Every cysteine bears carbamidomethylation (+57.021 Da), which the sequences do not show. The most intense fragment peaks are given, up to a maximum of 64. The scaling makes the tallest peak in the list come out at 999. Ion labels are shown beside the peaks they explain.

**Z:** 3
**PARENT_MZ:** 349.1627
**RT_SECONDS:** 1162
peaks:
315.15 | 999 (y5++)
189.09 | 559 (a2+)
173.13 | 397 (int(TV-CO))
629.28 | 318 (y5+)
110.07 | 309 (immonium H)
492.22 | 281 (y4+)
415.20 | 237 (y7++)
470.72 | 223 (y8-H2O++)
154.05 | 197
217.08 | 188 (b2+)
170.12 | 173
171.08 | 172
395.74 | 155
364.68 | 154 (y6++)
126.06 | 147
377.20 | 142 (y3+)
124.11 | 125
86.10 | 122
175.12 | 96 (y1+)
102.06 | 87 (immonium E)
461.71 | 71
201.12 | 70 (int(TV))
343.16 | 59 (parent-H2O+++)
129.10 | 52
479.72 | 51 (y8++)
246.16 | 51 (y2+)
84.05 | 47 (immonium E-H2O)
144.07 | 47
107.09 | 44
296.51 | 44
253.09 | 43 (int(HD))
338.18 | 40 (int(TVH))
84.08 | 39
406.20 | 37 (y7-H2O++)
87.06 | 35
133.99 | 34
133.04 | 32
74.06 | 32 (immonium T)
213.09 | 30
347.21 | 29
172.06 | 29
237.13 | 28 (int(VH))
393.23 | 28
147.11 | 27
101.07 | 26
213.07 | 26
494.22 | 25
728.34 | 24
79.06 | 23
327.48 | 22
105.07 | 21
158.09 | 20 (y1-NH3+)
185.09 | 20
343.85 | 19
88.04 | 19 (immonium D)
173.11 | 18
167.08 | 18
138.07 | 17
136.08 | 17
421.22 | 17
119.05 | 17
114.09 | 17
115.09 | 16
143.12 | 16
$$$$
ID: SETVHDMAR (99%)
Chemical formula: C41H68N14O16S | Calculated mass: 1044.4658 Da | Explained intensity: 69% | Backbone bonds with an ion: 8 of 8 | Observed mass: 1044.466 Da | Residues whose order the peaks leave open: none

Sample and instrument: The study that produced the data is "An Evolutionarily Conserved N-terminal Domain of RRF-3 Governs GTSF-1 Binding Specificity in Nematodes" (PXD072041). Organisms in this study: Caenorhabditis briggsae and Pristionchus pacificus. Experimental condition: material: whole animals (gravid adults); genotype: wild type; treatment: IgG control (rabbit IgG); time: adult; extract: immunoprecipitation. Protease used: trypsin. Instrument: Q Exactive Plus (fragmentation by HCD).